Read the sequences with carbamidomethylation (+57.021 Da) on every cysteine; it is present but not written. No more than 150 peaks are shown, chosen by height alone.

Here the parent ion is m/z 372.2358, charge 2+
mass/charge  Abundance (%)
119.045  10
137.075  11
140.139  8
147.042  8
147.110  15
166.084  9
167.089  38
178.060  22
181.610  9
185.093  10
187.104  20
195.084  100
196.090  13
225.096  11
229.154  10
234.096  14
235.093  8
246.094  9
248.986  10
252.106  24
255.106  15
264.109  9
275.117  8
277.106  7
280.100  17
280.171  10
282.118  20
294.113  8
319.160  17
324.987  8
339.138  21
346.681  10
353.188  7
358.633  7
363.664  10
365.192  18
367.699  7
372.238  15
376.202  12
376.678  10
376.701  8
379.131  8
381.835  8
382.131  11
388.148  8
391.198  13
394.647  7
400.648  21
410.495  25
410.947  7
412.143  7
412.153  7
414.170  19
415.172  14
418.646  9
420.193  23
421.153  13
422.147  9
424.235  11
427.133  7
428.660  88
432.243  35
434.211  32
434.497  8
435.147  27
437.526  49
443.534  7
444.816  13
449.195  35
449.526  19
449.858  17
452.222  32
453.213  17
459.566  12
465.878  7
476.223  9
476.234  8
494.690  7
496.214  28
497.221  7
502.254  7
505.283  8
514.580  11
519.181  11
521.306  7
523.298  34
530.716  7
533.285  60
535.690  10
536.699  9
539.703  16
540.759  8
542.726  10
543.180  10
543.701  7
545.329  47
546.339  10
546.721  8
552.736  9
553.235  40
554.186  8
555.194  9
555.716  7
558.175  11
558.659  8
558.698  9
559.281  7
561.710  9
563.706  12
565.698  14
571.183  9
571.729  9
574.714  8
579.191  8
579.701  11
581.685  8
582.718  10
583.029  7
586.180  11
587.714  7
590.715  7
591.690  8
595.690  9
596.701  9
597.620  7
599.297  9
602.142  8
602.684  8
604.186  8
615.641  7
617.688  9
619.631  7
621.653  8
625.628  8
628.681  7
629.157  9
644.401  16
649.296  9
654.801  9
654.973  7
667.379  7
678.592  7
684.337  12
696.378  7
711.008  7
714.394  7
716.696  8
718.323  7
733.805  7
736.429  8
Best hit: VVILGDK
How sure: 90%
Could also be: n/a
Elemental formula: C34H62N8O10
Monoisotopic mass: 742.4589 Da
Precursor error: -2.5 ppm
Matched intensity: 6%
Bond coverage: 4 of 6
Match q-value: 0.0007
Source protein: Sulfide:quinone oxidoreductase (CPM_1392, A0A1N5VJ58)
Taxon: Cuniculiplasma divulgatum
Precursor neutral mass: 742.457 Da
Matched peaks: 319.16 (y3); 372.24 (prec²⁺); 432.24 (y4); 545.33 (y5); 644.40 (y6)

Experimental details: Sample from Cuniculiplasma divulgatum. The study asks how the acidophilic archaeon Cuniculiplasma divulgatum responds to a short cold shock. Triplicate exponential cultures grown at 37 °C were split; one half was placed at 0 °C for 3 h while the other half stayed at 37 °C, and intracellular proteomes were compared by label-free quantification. Sample conditions: strain: S5 (JCM 30642T); material: cells; medium: modified DSMZ medium 88. enzyme=trypsin.